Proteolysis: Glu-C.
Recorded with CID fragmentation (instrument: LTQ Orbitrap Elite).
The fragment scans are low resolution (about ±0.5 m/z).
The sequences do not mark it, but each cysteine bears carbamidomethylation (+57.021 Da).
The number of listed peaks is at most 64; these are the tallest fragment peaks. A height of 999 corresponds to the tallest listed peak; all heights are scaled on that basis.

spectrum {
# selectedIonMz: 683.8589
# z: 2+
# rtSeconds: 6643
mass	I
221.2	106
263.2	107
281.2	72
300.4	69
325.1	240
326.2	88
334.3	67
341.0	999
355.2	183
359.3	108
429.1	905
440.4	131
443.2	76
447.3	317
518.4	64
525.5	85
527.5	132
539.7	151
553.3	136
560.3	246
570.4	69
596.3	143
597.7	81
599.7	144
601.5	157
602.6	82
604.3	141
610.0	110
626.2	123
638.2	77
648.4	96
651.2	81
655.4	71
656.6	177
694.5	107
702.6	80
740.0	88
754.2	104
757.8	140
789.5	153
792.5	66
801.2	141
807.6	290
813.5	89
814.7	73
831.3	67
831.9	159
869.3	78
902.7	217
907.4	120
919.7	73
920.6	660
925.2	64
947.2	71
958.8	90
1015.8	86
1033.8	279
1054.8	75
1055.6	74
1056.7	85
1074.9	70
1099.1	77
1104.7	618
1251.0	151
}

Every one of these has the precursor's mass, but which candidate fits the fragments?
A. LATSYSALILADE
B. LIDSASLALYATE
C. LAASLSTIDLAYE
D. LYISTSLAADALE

LATSYSALILADE (A). Totals of matched b and y ions: 10 for A, 2 for B, 3 for C and 5 for D.

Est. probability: 0.99
Peak labels: 263.2 is y2, 334.3 is y3, 447.3 is y4, 560.3 is y5, 694.5 is b7, 807.6 is b8, 920.6 is b9, 1033.8 is b10, 1104.7 is b11, 655.4 is y6-18, 813.5 is y8-18, 518.4 is b5-18, 789.5 is b8-18